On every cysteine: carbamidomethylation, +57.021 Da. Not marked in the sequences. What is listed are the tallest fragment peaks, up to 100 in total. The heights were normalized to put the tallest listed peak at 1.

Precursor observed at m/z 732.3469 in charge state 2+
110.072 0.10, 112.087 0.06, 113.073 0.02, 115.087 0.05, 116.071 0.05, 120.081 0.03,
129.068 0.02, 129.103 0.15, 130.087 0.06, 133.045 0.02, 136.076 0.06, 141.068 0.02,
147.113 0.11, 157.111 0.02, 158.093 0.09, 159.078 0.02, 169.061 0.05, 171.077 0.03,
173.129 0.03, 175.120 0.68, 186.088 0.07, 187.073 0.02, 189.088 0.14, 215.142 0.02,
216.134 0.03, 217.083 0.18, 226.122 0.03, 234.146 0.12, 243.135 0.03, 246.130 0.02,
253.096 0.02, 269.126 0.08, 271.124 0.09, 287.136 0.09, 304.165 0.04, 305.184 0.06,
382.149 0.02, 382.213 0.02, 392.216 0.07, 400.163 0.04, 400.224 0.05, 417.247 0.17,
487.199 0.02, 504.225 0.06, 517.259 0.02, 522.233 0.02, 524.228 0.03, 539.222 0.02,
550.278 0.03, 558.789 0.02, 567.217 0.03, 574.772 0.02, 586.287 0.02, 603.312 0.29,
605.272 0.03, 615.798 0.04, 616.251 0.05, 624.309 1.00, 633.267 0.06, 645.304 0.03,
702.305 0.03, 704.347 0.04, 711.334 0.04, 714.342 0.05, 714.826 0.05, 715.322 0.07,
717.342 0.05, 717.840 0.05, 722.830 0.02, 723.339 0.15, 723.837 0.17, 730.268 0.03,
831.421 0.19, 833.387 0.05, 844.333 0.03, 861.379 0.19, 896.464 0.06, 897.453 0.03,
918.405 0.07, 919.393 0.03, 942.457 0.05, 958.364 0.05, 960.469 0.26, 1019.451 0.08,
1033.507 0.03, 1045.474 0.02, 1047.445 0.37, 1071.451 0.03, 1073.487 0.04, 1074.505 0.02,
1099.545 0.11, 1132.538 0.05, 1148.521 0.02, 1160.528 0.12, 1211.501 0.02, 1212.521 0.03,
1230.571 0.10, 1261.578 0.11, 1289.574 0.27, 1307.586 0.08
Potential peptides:
1. SEMREVEGELER (confidence 0.99)
Mods: none
Chemical formula: C58H98N18O24S
Calculated monoisotopic mass: 1462.6722 Da
Bonds covered: 9 of 11
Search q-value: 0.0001
Neutral mass: 1462.679 Da
Stretches of unproven order: S1-E2, V6-E7
Peak assignments: 175.120 [y1] | 304.165 [y2] | 417.247 [y3] | 603.312 [y5] | 831.421 [y7] | 960.469 [y8] | 558.789 [y9(2+)] | 624.309 [y10(2+)] | 217.083 [b2] | 504.225 [b4] | 633.267 [b5] | 861.379 [b7] | 918.405 [b8] | 1047.445 [b9] | 524.228 [b9(2+)] | 1160.528 [b10] | 1289.574 [b11] | 157.111 [y1-H2O] | 158.093 [y1-NH3] | 287.136 [y2-NH3] | 400.224 [y3-NH3] | 586.287 [y5-NH3] | 714.342 [y6-H2O] | 715.322 [y6-NH3] | 942.457 [y8-H2O] | 1099.545 [y9-NH3] | 550.278 [y9-NH3(2+)] | 1230.571 [y10-NH3] | 615.798 [y10-NH3(2+)] | 487.199 [b4-NH3] | 189.088 [a2] | 605.272 [a5] | 833.387 [a7] | 1019.451 [a9] | 1132.538 [a10] | 1261.578 [a11] | 723.339 [precursor-H2O(2+)] | 723.837 [precursor-NH3(2+)] | 159.078 [internal EG-CO] | 169.061 [internal EG-H2O] | 187.073 [internal EG] | 215.142 [internal EL-CO] | 243.135 [internal EL] | 112.087 [imm(R-NH3)]

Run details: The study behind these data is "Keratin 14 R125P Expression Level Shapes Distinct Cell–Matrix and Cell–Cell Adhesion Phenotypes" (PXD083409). The specimen is from Homo sapiens. Sample details: material: integrin adhesion complexes from keratinocytes; time: 72 h culture; extract: DTBP-crosslinked integrin adhesion complex isolation, in-gel trypsin digestion. For digestion, trypsin was used. Acquired on Q Exactive HF.